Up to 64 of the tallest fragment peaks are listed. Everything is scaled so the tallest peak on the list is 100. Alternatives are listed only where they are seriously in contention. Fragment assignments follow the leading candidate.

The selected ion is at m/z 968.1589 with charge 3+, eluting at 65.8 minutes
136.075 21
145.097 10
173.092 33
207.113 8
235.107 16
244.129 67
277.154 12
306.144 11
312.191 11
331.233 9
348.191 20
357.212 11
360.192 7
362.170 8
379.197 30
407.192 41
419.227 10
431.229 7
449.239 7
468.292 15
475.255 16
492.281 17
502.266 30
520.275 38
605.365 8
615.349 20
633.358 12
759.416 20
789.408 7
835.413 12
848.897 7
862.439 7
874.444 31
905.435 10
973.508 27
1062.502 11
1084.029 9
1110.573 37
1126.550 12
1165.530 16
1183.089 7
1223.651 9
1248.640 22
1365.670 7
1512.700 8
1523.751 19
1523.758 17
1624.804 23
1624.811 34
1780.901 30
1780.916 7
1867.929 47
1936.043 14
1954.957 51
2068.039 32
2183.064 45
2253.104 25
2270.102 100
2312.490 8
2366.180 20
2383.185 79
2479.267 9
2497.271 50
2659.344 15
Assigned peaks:
136.075  Y immonium
145.097  a2
173.092  b2
207.113  internal AY-CO
235.107  internal AY
244.129  b3
277.154  internal YL
306.144  internal AAY
331.233  y3
348.191  internal AYL
379.197  a4
407.192  b4
419.227  internal AAYL
468.292  y4
492.281  a5
502.266  b5-H2O
520.275  b5
605.365  a6
615.349  b6-H2O
633.358  b6
759.416  y7
835.413  b8
862.439  y16^2
874.444  y8
973.508  y9
1110.573  y10
1126.550  y22-H2O^2
1183.089  y23-H2O^2
1223.651  y11
1248.640  y24^2
1523.758  y14
1624.804  y15
1780.901  y17
1867.929  y18
1954.957  y19
2068.039  y20
2183.064  y21
2270.102  y22
2383.185  y23
2659.344  y25
Call: TAAYLLSDLSSGVTGENIHVDSGFHAIK (high)
Modifications: none
Formula: C128H200N34O43
Precursor mass error: +1.4 ppm
Backbone bonds with an ion: 20 of 27
Observed mass: 2901.455 Da

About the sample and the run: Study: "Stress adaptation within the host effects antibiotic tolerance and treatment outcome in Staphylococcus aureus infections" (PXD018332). The sample derives from Staphylococcus aureus. The peptides come from proteins digested with trypsin. Instrument for these spectra: Q Exactive.